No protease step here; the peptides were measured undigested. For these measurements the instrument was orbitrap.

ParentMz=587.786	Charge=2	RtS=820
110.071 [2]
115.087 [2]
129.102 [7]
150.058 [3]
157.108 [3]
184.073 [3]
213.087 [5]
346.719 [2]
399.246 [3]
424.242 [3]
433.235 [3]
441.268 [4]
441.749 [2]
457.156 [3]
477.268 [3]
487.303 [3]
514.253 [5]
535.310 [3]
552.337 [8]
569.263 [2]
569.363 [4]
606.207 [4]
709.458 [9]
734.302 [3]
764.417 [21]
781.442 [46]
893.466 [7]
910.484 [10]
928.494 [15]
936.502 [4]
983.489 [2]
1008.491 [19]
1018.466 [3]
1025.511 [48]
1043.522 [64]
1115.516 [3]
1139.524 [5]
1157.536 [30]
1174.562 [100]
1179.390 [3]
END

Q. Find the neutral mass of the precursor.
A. The m/z less the proton mass (1.00728), all multiplied by 2, is 1173.557 Da.

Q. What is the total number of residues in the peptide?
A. 9 residues long.

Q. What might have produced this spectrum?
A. RQRKPDEDM, probability 99%

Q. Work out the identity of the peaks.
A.
150.06 → y1
606.21 → y5
734.30 → y6
1018.47 → y8
441.27 → b3
569.36 → b4
781.44 → b6
910.48 → b7
1025.51 → b8
424.24 → b3-NH3
552.34 → b4-NH3
764.42 → b6-NH3
893.47 → b7-NH3
1008.49 → b8-NH3
1174.56 → parent
457.16 → int PDED

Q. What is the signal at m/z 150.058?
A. m/z 150.058 is assigned as y1, that is, the last residue (M), charge 1+.